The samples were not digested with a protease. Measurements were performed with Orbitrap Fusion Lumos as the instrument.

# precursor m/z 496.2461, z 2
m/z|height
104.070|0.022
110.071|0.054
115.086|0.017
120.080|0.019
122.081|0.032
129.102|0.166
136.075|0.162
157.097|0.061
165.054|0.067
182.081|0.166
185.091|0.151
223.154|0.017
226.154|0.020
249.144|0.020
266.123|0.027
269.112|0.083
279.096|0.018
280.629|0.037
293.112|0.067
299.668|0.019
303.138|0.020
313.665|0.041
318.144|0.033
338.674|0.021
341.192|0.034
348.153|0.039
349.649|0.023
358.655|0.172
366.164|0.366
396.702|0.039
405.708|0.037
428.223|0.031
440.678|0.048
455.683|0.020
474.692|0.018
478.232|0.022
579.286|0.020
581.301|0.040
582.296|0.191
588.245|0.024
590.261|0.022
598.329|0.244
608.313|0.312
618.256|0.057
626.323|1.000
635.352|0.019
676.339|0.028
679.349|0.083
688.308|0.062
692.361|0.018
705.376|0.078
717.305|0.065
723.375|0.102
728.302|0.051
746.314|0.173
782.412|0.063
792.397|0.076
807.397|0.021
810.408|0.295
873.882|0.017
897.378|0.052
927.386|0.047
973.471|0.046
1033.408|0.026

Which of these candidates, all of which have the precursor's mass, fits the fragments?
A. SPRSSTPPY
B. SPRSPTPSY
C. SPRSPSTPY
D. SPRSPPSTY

Select B (SPRSPTPSY). Totals of matched b and y ions: 7 for A, 12 for B, 7 for C and 7 for D.

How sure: very strong, 99%
Assigned peaks:
| m/z | ion |
|---|---|
| 182.081 | y1 |
| 269.112 | y2 |
| 366.164 | y3 |
| 807.397 | y7 |
| 185.091 | b2 |
| 341.192 | b3 |
| 428.223 | b4 |
| 626.323 | b6 |
| 313.665 | b6^2+ |
| 723.375 | b7 |
| 810.408 | b8 |
| 405.708 | b8^2+ |
| 348.153 | y3-H2O |
| 608.313 | b6-H2O |
| 792.397 | b8-H2O |
| 396.702 | b8-H2O^2+ |
| 157.097 | a2 |
| 598.329 | a6 |
| 782.412 | a8 |
| 136.075 | Y immonium |